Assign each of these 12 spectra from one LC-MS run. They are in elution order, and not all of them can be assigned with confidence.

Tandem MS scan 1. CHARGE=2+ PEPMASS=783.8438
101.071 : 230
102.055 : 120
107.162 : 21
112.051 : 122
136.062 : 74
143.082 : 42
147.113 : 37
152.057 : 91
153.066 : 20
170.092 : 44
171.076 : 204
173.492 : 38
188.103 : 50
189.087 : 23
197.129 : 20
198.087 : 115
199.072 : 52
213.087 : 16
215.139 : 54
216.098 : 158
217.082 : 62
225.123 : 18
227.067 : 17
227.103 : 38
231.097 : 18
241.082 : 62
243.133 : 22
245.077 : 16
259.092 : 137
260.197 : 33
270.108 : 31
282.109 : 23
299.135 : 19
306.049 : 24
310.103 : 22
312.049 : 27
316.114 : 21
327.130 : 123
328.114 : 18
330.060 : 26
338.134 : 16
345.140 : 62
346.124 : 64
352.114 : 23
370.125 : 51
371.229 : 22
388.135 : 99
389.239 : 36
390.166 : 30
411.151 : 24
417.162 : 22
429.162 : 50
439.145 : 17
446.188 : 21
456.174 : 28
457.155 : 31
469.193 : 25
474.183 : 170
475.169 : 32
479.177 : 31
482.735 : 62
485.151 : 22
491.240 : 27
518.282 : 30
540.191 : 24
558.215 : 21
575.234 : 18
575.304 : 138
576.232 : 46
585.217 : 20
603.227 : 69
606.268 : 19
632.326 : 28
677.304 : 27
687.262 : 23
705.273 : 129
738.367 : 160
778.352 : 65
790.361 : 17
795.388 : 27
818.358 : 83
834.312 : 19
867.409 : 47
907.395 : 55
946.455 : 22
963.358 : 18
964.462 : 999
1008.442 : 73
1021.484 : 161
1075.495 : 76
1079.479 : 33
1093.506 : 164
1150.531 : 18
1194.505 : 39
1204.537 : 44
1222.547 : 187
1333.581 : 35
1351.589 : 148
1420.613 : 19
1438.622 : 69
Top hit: (+57.02)-ASEEEPEYGEEIK
Conf.: 75%
Identified fragments:
a1 101.071
E immonium 102.055
y1 147.113
a2 188.103
internal SE-28 189.087
b2-18 198.087
internal SE-18 199.072
internal EI-28 215.139
b2 216.098
internal SE 217.082
internal EI-18 225.123
internal EP 227.103
internal EE-28 231.097
internal EE-18 241.082
internal EI 243.133
internal EE 259.092
y2 260.197
internal GEE 316.114
b3-18 327.130
internal SEE-18 328.114
b3 345.140
internal SEE 346.124
internal EEE-18 370.125
y3-18 371.229
internal EEE 388.135
y3 389.239
internal PEY 390.166
a4 446.188
b4-18 456.174
b4 474.183
internal SEEE 475.169
internal EYGE 479.177
y8^2 482.735
y4 518.282
a5 575.234
y5 575.304
internal PEYGE 576.232
b5-18 585.217
b5 603.227
internal PEYGEE 705.273
y6 738.367
y7 867.409
y8-18 946.455
y8 964.462
y9-18 1075.495
y9 1093.506
y10-18 1204.537
y10 1222.547
y11-18 1333.581
y11 1351.589
y12-18 1420.613
y12 1438.622

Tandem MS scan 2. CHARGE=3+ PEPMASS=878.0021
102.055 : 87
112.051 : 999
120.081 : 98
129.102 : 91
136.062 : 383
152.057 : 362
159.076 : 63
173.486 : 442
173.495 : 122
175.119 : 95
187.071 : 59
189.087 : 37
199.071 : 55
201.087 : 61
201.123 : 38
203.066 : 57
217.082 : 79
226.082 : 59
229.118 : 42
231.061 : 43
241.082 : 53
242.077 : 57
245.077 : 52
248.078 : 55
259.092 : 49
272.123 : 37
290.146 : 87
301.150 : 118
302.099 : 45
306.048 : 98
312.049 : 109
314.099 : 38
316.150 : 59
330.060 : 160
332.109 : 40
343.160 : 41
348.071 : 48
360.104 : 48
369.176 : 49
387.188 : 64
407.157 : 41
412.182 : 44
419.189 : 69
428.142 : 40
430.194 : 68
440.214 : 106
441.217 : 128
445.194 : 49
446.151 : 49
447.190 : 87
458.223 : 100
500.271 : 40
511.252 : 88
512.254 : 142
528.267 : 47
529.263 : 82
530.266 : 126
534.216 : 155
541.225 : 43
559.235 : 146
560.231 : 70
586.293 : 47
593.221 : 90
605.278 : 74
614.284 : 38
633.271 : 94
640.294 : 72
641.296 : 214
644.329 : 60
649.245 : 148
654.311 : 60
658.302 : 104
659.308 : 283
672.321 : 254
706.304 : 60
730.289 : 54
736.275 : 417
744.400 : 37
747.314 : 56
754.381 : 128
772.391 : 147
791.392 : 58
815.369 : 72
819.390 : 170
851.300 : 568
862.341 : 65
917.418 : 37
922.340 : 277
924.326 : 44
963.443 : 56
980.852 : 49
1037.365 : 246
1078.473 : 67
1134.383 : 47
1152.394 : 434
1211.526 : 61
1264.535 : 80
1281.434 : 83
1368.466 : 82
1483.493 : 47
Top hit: (+57.02)-DKEEIFGSDADSEDDADSDDEDR
Conf.: 45%
Lower-ranked matches: DK(+57.02)EEIFGSDADSEDDADSDDEDR [25%]
Identified fragments under the best match:
E immonium 102.055
F immonium 120.081
y1 175.119
y2 290.146
b2 301.150
internal DAD 302.099
internal DSE-18 314.099
internal DSE 332.109
internal EDD 360.104
internal KEE-18 369.176
internal KEE 387.188
internal FGSD 407.157
b3-18 412.182
y3 419.189
b3 430.194
internal KEEI 500.271
y4 534.216
b4-18 541.225
b4 559.235
a5 644.329
y5 649.245
b5-18 654.311
b5 672.321
y6 736.275
a6 791.392
b6 819.390
y7 851.300
y8 922.340
b8 963.443
y18^2 980.852
y9 1037.365
b9 1078.473
y10-18 1134.383
y10 1152.394
b11 1264.535
y11 1281.434
y12 1368.466
y13 1483.493

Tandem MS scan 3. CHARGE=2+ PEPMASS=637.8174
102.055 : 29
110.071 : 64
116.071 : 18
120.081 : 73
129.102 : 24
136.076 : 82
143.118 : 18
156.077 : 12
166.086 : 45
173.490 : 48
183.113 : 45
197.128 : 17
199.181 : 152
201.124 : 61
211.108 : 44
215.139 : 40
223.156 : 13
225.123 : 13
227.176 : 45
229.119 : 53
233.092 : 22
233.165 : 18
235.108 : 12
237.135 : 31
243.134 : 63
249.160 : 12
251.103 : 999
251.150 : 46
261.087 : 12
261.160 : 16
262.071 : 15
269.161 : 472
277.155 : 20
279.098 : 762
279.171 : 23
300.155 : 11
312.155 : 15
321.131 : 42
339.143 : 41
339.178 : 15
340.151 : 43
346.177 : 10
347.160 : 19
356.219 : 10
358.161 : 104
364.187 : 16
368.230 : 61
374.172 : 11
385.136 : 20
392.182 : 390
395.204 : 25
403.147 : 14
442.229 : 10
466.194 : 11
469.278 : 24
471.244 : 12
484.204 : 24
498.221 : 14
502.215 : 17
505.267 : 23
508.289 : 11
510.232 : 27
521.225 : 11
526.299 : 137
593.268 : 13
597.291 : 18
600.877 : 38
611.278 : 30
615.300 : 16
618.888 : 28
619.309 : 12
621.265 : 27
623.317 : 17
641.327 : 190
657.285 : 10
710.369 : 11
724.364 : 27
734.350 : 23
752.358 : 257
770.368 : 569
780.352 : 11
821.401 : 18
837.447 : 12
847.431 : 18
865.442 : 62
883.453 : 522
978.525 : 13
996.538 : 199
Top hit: DYLIEDGTVHL
Conf.: 99%
Precursor error: +1.0 ppm | Explained intensity: 84% | Bonds covered: 8 of 10 | From protein: Dopamine beta-hydroxylase (DBH, P09172) | Termini: one end was not made by the enzyme | Order taken from the database: D1-Y2, H10-L11
Identified fragments:
E immonium 102.055
H immonium 110.071
Y immonium 136.076
internal TV-18 183.113
internal LI-28 199.181
internal TV 201.124
internal IE-28 215.139
internal IE-18 225.123
internal LI 227.176
internal VH 237.135
internal IE 243.134
internal YL-28 249.160
a2 251.103
y2-18 251.150
b2-18 261.087
y2 269.161
internal YL 277.155
b2 279.098
internal IED-18 340.151
internal LIE 356.219
internal IED 358.161
a3 364.187
y3 368.230
b3-18 374.172
b3 392.182
internal GTVH 395.204
internal EDGT 403.147
y8^2 442.229
y4 469.278
internal LIED 471.244
b4 505.267
y5-18 508.289
y5 526.299
y6-18 623.317
y6 641.327
y7-18 752.358
y7 770.368
y8-18 865.442
y8 883.453
y9-18 978.525
y9 996.538

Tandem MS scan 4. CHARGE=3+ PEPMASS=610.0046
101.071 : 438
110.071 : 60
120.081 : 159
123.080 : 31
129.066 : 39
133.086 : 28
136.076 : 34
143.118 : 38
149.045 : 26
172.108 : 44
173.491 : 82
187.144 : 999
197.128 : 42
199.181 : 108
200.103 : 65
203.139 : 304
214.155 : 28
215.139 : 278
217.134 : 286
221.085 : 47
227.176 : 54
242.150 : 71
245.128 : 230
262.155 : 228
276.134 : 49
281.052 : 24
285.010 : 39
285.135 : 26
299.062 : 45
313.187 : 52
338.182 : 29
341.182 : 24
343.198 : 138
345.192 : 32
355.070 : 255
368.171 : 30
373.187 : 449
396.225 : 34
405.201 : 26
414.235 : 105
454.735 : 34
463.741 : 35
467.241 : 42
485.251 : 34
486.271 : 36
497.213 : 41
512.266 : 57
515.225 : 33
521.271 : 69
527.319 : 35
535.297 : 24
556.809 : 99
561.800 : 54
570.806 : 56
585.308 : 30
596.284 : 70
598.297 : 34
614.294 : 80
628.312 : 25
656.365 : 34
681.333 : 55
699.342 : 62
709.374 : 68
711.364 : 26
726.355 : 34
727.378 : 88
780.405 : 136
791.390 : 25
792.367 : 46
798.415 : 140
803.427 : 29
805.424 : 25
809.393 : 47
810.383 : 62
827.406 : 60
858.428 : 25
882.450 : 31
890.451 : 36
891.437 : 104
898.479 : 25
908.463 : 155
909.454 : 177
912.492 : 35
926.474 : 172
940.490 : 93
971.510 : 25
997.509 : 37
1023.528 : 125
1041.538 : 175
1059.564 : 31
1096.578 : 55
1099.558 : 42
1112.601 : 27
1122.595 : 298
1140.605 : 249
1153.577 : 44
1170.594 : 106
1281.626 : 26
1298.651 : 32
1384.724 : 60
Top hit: TLQALEFHTVPFQLLA
Conf.: 99%
Precursor error: -0.6 ppm | Explained intensity: 50% | Bonds covered: 11 of 15 | From protein: Galectin-3-binding protein (LGALS3BP, Q08380) | Termini: one end was not made by the enzyme | Order taken from the database: T1-L2, P11-F12, Q13-L14, L15-A16
Identified fragments:
Q immonium 101.071
H immonium 110.071
F immonium 120.081
a2 187.144
b2-18 197.128
y2 203.139
b2 215.139
internal LQA 313.187
internal HTV 338.182
b3 343.198
internal PFQ 373.187
b4-18 396.225
b4 414.235
internal FHTV 485.251
internal PFQL 486.271
b9-18^2 512.266
internal EFHT 515.225
b9^2 521.271
b5 527.319
b10-18^2 561.800
b10^2 570.806
b6 656.365
b7 803.427
a8 912.492
b8 940.490
b9-18 1023.528
b9 1041.538
b10-18 1122.595
b10 1140.605
b12 1384.724

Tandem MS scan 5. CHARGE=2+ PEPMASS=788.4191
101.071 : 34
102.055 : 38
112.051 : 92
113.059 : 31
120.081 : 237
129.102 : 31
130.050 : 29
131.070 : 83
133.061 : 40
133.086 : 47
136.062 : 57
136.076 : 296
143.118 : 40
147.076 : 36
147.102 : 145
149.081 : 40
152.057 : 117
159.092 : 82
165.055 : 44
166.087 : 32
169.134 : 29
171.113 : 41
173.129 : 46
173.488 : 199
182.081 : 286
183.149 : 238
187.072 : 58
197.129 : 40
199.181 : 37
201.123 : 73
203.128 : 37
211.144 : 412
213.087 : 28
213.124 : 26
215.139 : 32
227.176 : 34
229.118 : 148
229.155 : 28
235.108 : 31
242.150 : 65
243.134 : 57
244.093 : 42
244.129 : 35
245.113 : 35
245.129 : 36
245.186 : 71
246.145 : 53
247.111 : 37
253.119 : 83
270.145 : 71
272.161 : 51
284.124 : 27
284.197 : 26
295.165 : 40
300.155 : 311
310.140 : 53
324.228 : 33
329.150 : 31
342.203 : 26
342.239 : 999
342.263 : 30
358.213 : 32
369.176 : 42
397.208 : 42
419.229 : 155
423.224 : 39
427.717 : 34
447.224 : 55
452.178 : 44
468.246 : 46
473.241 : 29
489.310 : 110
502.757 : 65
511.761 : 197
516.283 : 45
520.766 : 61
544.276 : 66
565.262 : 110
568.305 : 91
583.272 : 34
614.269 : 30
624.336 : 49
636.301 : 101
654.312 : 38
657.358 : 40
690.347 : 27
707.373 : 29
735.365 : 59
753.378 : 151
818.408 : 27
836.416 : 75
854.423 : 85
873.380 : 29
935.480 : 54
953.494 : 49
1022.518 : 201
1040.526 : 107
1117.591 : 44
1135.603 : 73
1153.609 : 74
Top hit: EPGEGLAVTVSLIGAY
Conf.: 99%
Precursor error: +2.8 ppm | Explained intensity: 32% | Bonds covered: 11 of 15 | From protein: Procollagen C-endopeptidase enhancer 1 (PCOLCE, Q15113) | Termini: one end was not made by the enzyme | Order taken from the database: E1-G3, E4-L6
Identified fragments:
a1 102.055
Y immonium 136.076
y1 182.081
y2-18 235.108
internal GLA 242.150
internal GEG 244.093
y2 253.119
internal AVT 272.161
b3 284.124
internal LAV 284.197
internal EGL 300.155
y3 310.140
y4 423.224
b5-18 452.178
b6-18 565.262
b6 583.272
b7-18 636.301
b7 654.312
b8-18 735.365
b8 753.378
b9-18 836.416
b9 854.423
b10-18 935.480
b10 953.494
b11-18 1022.518
b11 1040.526
b12-18 1135.603
b12 1153.609

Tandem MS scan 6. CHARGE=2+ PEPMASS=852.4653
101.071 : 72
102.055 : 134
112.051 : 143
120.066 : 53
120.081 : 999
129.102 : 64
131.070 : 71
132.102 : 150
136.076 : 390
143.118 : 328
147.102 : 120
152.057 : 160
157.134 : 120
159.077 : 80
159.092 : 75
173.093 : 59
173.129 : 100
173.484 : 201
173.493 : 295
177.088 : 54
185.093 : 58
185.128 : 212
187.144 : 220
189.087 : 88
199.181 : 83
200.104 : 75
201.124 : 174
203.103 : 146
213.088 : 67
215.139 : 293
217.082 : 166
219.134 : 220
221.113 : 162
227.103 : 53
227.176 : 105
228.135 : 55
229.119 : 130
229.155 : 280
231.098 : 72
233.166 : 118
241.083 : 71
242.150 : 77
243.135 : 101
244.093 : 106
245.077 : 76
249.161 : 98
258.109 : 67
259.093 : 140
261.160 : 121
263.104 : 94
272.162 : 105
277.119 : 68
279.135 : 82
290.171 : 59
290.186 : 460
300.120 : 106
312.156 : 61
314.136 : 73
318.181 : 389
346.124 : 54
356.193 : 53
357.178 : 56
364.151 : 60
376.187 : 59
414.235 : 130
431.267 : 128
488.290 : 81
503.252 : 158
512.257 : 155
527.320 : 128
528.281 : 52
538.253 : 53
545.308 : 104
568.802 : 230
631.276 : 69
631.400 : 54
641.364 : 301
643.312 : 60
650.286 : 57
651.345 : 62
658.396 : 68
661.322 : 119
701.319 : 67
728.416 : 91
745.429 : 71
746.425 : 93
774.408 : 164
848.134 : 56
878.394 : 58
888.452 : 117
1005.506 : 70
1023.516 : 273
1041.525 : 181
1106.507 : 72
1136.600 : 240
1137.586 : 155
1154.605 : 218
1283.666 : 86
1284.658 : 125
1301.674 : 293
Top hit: TLAQLNPESSLFIIAS
Conf.: 99%
Precursor error: +1.1 ppm | Explained intensity: 32% | Bonds covered: 9 of 15 | From protein: Glucose-6-phosphate isomerase (GPI, P06744) | Termini: one end was not made by the enzyme | Order taken from the database: T1-L2, A3-Q4, P7-S10, A15-S16
Identified fragments:
Q immonium 101.071
E immonium 102.055
F immonium 120.081
y2-18 159.077
y2 177.088
a2 187.144
b2 215.139
y3-18 272.162
y3 290.171
internal PES 314.136
internal QLN 356.193
b4 414.235
b5 527.320
b6 641.364
internal PESSLF 661.322
b10-18 1023.516
b10 1041.525
b11-18 1136.600
b11-17 1137.586
b11 1154.605
b12-18 1283.666
b12-17 1284.658
b12 1301.674

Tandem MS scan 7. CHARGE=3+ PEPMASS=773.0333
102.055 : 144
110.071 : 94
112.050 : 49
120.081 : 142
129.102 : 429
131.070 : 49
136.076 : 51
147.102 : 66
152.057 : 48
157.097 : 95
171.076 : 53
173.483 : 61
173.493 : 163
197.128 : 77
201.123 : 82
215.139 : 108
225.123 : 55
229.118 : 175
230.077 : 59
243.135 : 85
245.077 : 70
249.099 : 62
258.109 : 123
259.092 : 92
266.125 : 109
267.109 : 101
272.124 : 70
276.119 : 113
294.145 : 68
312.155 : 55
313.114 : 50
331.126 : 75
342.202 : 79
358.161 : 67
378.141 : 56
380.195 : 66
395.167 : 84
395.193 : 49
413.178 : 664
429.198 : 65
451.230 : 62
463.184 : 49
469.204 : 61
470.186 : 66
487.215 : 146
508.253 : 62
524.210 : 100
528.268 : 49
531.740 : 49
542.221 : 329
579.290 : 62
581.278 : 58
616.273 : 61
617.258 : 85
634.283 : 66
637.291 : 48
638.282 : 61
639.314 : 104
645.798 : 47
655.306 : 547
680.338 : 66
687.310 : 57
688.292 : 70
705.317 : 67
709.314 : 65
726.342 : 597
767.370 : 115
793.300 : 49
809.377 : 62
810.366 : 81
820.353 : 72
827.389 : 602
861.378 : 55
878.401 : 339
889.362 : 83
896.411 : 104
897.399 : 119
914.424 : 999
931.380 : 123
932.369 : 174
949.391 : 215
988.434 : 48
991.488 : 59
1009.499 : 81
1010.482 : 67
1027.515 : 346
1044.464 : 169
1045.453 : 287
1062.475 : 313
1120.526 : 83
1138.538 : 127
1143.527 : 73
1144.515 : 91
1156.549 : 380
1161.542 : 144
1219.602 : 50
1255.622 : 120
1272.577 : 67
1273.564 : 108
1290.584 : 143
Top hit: GVDNTFADELVELSTALEHQE
Conf.: 99%
Precursor error: +1.0 ppm | Explained intensity: 84% | Bonds covered: 17 of 20 | From protein: Complement component 1 Q subcomponent-binding protein, mitochondrial (C1QBP, Q07021) | Termini: one end was not made by the enzyme | Order taken from the database: G1-V2, N4-T5, Q20-E21
Identified fragments:
E immonium 102.055
H immonium 110.071
F immonium 120.081
a2 129.102
b2 157.097
internal LS 201.123
internal EL-28 215.139
internal EL-18 225.123
internal VE 229.118
internal DN 230.077
internal EL 243.135
internal DE 245.077
internal EH-18 249.099
y2-18 258.109
y2-17 259.092
internal HQ 266.125
internal EH 267.109
b3 272.124
y2 276.119
internal DNT-18 313.114
internal DNT 331.126
internal ELV 342.202
internal DEL 358.161
internal LEH 380.195
y3-18 395.167
y3 413.178
internal ADEL 429.198
internal ALEH 451.230
internal FADE 463.184
b5-18 469.204
b5-17 470.186
b5 487.215
internal LEHQ 508.253
y4-18 524.210
y4 542.221
b6-18 616.273
b6-17 617.258
b6 634.283
y5-18 637.291
y5-17 638.282
y5 655.306
b7-18 687.310
b7-17 688.292
b7 705.317
y6-17 709.314
y6 726.342
y7-18 809.377
y7-17 810.366
b8 820.353
y7 827.389
y8-18 896.411
y8-17 897.399
y8 914.424
b9-18 931.380
b9-17 932.369
b9 949.391
y9-18 1009.499
y9-17 1010.482
y9 1027.515
b10-18 1044.464
b10-17 1045.453
b10 1062.475
y10-18 1138.538
b11-18 1143.527
b11-17 1144.515
y10 1156.549
b11 1161.542
y11 1255.622
b12-18 1272.577
b12-17 1273.564
b12 1290.584

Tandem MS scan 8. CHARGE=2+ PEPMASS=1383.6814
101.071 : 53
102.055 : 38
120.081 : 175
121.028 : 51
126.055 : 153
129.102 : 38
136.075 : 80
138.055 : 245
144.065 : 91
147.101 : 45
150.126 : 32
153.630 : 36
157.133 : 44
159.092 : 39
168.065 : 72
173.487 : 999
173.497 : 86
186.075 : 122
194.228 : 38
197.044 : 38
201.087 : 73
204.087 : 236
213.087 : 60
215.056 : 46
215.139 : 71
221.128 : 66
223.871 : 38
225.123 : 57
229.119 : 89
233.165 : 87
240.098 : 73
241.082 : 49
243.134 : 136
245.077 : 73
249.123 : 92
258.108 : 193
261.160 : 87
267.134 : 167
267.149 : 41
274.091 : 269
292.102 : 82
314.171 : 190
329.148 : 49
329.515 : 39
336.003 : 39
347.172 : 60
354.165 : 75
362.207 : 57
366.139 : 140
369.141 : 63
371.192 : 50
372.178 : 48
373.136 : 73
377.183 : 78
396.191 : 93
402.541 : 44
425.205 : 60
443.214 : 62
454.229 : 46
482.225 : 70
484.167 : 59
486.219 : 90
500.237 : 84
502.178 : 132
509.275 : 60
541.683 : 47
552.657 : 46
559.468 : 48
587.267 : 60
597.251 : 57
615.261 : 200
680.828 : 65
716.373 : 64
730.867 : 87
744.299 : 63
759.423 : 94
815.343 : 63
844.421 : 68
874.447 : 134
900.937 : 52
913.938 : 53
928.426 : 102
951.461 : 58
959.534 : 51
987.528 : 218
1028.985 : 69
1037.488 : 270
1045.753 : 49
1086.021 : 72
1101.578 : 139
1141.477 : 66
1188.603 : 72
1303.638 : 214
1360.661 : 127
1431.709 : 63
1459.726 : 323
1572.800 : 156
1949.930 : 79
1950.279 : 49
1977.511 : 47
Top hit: TFFILHDINSDGVLDEQELEALFT
Conf.: 99%
Precursor error: +1.7 ppm | Explained intensity: 37% | Bonds covered: 15 of 23 | From protein: Nucleobindin-1 (NUCB1, Q02818) | Termini: one end was not made by the enzyme | Order taken from the database: T1-F2, L5-H6, E16-E18, L19-L22, F23-T24
Identified fragments:
Q immonium 101.071
y1-18 102.055
F immonium 120.081
a2 221.128
b2 249.123
y2 267.134
internal LEA 314.171
internal ELE-18 354.165
y3-18 362.207
internal QEL 371.192
internal ELE 372.178
internal DEQ 373.136
b3 396.191
internal ELEA 443.214
internal LDEQ 486.219
internal EQEL 500.237
internal DEQE 502.178
b4 509.275
b12^2 680.828
b6 759.423
b15^2 844.421
b7 874.447
a8 959.534
b8 987.528
b18-17^2 1028.985
b18^2 1037.488
b9 1101.578
b10 1188.603
b11 1303.638
b12 1360.661
b13 1459.726
b14 1572.800

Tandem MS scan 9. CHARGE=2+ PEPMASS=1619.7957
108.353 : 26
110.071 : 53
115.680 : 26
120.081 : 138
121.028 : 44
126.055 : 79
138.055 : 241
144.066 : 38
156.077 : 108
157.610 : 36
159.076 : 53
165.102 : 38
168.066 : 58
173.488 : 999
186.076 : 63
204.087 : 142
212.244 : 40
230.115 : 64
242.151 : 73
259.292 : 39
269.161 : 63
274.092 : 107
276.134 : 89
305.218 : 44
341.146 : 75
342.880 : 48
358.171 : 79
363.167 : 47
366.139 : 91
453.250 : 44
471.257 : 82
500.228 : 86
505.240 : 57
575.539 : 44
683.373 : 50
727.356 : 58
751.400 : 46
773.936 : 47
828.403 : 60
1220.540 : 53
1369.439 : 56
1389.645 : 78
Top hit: FQSAAIGALQEASEAYLVGLFEDTNLC(+57.02)AIH
Conf.: 90%
Precursor error: +3.6 ppm | Explained intensity: 28% | Bonds covered: 9 of 29 | From protein: Histone H3.3 (H3-3A, P84243) | Termini: one end was not made by the enzyme | Order taken from the database: F1-Q2, I6-V18, G19-D23, N25-L26, C27-A28
Identified fragments:
H immonium 110.071
F immonium 120.081
y1 156.077
internal SAA 230.115
internal AIG 242.151
y2 269.161
b2 276.134
internal QSAA 358.171
b3 363.167
y4 500.228
b5 505.240
y6 727.356
y7 828.403
y12 1389.645

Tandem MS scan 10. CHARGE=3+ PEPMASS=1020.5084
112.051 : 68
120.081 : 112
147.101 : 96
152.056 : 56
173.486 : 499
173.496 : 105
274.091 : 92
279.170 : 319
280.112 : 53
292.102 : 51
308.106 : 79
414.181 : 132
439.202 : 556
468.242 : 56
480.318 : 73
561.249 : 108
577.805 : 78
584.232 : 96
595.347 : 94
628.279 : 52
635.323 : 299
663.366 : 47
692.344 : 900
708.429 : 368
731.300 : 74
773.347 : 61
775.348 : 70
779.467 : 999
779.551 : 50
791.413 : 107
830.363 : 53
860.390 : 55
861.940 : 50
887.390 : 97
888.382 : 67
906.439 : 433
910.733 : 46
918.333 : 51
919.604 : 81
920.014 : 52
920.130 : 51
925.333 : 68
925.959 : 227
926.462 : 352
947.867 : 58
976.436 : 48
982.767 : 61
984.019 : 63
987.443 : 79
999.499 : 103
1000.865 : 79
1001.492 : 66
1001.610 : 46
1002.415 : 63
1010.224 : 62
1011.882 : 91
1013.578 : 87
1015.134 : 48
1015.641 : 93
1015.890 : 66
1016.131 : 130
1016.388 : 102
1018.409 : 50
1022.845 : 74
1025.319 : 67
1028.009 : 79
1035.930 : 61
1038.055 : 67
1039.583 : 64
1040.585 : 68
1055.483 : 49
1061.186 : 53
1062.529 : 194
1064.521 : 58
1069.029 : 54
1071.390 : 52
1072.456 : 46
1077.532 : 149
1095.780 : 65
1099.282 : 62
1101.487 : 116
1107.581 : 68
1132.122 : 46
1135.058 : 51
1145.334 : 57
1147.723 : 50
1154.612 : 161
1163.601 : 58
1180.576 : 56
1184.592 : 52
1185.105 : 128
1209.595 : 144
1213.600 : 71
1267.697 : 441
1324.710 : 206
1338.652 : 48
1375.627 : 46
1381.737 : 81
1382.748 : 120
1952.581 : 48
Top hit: unassigned

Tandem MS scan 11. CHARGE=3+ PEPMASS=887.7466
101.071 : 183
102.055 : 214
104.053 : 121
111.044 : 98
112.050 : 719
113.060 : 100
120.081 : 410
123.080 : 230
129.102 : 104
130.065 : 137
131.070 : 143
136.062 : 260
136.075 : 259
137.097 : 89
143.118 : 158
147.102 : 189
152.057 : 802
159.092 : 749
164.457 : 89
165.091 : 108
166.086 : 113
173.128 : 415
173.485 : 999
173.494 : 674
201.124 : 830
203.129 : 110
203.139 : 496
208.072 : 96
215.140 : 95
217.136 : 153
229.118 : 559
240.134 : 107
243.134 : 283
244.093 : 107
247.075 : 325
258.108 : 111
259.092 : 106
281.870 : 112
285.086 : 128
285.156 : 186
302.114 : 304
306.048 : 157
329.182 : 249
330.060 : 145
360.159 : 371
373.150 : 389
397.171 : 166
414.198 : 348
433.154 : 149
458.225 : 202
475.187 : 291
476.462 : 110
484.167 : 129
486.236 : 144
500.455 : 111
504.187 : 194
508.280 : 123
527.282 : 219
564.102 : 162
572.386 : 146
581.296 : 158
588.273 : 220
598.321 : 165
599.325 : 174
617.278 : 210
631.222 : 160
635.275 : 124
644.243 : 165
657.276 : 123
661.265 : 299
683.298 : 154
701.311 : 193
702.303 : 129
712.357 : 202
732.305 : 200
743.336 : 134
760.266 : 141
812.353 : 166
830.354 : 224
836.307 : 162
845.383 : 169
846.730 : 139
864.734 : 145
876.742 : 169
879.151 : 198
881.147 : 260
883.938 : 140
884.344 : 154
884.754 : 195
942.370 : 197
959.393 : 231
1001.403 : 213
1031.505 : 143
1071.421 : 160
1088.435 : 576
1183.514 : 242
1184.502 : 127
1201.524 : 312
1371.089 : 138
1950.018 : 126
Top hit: SLQENEEEEIGNLELAWDMLDLA
Conf.: 90%
Precursor error: +0.6 ppm | Explained intensity: 35% | Bonds covered: 9 of 22 | From protein: Nuclear autoantigenic sperm protein (NASP, P49321) | Termini: one end was not made by the enzyme | Order taken from the database: S1-L2, N5-E6, G11-D21, L22-A23
Identified fragments:
Q immonium 101.071
E immonium 102.055
M immonium 104.053
W immonium 159.092
a2 173.128
b2 201.124
y2 203.139
internal IGN 285.156
b3 329.182
internal DML 360.159
internal AWD 373.150
internal EIGN 414.198
internal WDM 433.154
b4 458.225
internal DMLD 475.187
internal LAWD 486.236
b6-18 683.298
b6 701.311
b7 830.354
y7-18 845.383
b8-17 942.370
b8 959.393
b9-17 1071.421
b9 1088.435
b10-18 1183.514
b10-17 1184.502
b10 1201.524

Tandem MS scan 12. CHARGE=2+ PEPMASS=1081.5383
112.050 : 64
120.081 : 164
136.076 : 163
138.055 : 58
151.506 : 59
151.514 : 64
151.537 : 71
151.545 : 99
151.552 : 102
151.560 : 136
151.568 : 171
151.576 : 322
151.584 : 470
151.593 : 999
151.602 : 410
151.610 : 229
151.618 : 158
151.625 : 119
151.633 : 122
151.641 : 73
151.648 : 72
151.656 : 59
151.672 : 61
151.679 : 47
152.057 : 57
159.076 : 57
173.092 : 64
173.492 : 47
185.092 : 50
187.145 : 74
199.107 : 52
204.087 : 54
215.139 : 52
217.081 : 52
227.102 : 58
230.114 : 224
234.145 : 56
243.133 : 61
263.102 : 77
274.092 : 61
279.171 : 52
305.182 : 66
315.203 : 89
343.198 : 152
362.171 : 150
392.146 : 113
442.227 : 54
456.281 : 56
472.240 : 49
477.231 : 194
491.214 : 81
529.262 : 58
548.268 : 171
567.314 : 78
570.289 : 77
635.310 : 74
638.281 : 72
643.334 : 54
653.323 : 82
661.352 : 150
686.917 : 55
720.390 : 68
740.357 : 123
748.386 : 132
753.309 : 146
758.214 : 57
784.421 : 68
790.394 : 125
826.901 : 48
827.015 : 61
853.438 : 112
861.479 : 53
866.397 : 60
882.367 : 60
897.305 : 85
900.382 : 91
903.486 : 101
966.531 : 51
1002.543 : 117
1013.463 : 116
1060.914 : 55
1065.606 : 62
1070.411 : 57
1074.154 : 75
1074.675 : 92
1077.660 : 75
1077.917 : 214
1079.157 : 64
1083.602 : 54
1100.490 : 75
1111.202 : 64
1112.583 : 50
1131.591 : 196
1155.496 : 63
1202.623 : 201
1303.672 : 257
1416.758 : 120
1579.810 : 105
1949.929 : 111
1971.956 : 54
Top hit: FDVFEDFISPTTAAQTLLF
Conf.: 90%
Precursor error: +0.1 ppm | Explained intensity: 9% | Bonds covered: 8 of 18 | From protein: Importin-7 (IPO7, O95373) | Termini: one end was not made by the enzyme | Order taken from the database: F1-D2, F4-E5, P10-L17, L18-F19
Identified fragments:
F immonium 120.081
b2 263.102
y2 279.171
b3 362.171
b5 638.281
b6 753.309
b7-18 882.367
b7 900.382
b8 1013.463
b9 1100.490

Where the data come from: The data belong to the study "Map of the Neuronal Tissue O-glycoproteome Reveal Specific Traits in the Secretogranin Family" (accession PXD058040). The origin of the sample is Homo sapiens. Sample details: strain: SH-SY5Y; material: conditioned culture medium (secretome); genotype: wild type; medium: serum-free RPMI. The protease here was trypsin. Mass spectrometer Orbitrap Fusion, fragmentation HCD.